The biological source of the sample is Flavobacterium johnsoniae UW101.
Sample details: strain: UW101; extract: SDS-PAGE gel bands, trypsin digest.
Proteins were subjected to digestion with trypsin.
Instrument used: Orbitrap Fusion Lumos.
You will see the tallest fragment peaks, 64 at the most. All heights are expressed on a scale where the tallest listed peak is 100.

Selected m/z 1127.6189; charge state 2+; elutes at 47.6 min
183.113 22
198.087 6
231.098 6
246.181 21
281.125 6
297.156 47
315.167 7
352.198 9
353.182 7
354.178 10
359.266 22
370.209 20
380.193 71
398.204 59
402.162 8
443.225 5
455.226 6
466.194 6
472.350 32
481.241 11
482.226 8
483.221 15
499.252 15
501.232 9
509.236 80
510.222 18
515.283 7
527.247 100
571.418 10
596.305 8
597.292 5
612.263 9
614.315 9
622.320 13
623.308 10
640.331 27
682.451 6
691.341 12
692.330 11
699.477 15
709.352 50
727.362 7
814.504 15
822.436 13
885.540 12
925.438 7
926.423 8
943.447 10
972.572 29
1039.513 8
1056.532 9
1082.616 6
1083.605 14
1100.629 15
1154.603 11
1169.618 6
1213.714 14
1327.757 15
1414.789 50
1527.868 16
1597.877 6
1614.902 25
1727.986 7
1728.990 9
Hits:
1. [Delta:H(2)C(2)]-VGNTELSISNLQSADQVLLVK (0.85)
2. other (0.15)
Mass error: +0.7 ppm
Share of listed intensity explained: 82%
Backbone bonds with an ion: 18 of 20
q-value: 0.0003
Source protein: RemA (remA, A5FLS4)
Organism: Flavobacterium johnsoniae
Precursor neutral mass: 2253.223 Da
Marked peaks: {"183.113": "b2", "231.098": "internal TE", "246.181": "y2", "297.156": "b3", "315.167": "internal ISN", "359.266": "y3", "370.209": "a4", "380.193": "b4-H2O", "398.204": "b4", "402.162": "internal GNTE", "443.225": "internal SNLQ", "472.350": "y4", "499.252": "a5", "509.236": "b5-H2O", "510.222": "b5-NH3", "527.247": "b5", "571.418": "y5", "622.320": "b6-H2O", "623.308": "b6-NH3", "640.331": "b6", "682.451": "y6-NH3", "699.477": "y6", "709.352": "b7-H2O", "727.362": "b7", "814.504": "y7", "822.436": "b8-H2O", "885.540": "y8", "972.572": "y9", "1082.616": "y10-H2O", "1083.605": "y10-NH3", "1100.629": "y10", "1154.603": "b11", "1213.714": "y11", "1327.757": "y12", "1414.789": "y13", "1527.868": "y14", "1597.877": "y15-NH3", "1614.902": "y15", "1727.986": "y16", "1728.990": "y16 iso1"}